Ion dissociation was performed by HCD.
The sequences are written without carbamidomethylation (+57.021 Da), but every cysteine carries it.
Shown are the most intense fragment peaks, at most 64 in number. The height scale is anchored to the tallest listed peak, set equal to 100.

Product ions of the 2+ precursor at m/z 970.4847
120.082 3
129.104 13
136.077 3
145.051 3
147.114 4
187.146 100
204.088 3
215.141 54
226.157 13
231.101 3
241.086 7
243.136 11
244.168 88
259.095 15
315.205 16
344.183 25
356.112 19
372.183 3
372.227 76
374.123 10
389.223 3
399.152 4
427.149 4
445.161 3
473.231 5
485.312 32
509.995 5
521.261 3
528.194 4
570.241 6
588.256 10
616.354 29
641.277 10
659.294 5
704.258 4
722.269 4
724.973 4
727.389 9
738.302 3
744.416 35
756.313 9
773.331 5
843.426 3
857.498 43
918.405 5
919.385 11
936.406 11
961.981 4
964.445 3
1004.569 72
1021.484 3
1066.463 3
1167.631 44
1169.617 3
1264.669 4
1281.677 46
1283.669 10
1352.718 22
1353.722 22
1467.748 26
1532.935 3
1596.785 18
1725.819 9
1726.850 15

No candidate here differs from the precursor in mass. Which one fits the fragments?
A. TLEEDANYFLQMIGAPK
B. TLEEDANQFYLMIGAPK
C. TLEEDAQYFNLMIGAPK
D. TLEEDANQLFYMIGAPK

A, sequence TLEEDANYFLQMIGAPK.

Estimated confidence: almost certain
Fragment ions:
187.146: a2+
244.168: y2+
372.227: y4+
1004.569: y9+
215.141: b2+
1281.677: y11+
1167.631: y10+
857.498: y8+
744.416: y7+
485.312: y5+
616.354: y6+
1467.748: y13+
344.183: b3+
1353.722: y12+ 13C
1352.718: y12+
356.112: int EED-H2O
1596.785: y14+
315.205: y3+
259.095: int EE
226.157: y2-H2O+
129.104: y1-H2O+
936.406: b8+
243.136: int LE
641.277: b6-H2O+
374.123: int EED
588.256: b5+
756.313: b7-NH3+
727.389: y7-NH3+
1725.819: y15+
241.086: int EE-H2O
570.241: b5-H2O+
473.231: b4+
773.331: b7+
659.294: b6+
147.114: y1+
961.981: p-NH3++
120.082: imm F
231.101: int EE-CO
389.223: int FLQ
372.183: int LEE
445.161: int EEDA
136.077: imm Y